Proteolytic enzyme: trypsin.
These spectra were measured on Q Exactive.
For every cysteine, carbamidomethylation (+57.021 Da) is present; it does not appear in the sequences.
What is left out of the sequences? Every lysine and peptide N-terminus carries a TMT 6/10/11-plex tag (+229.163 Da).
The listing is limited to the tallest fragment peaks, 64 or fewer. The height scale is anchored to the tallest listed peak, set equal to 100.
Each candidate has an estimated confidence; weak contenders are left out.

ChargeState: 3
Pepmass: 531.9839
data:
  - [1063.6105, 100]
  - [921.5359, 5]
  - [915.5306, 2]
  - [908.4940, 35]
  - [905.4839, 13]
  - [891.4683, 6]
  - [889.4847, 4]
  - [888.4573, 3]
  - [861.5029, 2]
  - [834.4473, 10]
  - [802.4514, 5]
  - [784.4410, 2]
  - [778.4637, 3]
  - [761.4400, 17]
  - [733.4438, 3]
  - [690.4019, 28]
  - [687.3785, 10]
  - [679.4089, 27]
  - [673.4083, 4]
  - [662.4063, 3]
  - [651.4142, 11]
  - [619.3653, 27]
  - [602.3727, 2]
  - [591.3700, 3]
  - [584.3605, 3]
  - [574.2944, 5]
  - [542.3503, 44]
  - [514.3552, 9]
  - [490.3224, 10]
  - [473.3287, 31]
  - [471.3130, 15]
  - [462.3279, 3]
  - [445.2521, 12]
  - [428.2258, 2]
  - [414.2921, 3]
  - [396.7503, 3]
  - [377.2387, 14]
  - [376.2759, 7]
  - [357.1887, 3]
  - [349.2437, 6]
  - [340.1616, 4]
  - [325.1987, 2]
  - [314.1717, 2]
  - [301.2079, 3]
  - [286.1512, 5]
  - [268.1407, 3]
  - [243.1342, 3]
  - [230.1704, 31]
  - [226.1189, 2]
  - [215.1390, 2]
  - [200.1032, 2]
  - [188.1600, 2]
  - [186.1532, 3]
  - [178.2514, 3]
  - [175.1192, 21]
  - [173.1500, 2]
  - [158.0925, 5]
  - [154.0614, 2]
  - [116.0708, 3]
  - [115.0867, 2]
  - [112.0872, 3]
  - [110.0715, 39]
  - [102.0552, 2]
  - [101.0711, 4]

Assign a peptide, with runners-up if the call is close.
  ALGAHLEAEPK 99%

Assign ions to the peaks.
376.2759 → y1
473.3287 → y2
602.3727 → y3
673.4083 → y4
802.4514 → y5
915.5306 → y6
301.2079 → b1
414.2921 → b2
471.3130 → b3
542.3503 → b4
679.4089 → b5
396.7503 → b6 2+
921.5359 → b7
584.3605 → y3-H2O
784.4410 → y5-H2O
514.3552 → a4
651.4142 → a5
314.1717 → int LEA
102.0552 → E immonium
110.0715 → H immonium
230.1704 → intact tag

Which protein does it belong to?
Gamma-taxilin (TXLNG, Q9NUQ3), residues 496 to 506.

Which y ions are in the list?
y1, y2, y3, y4, y5 and y6.

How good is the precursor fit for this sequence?
We calculate m/z 531.9837, so the error is +0.4 ppm.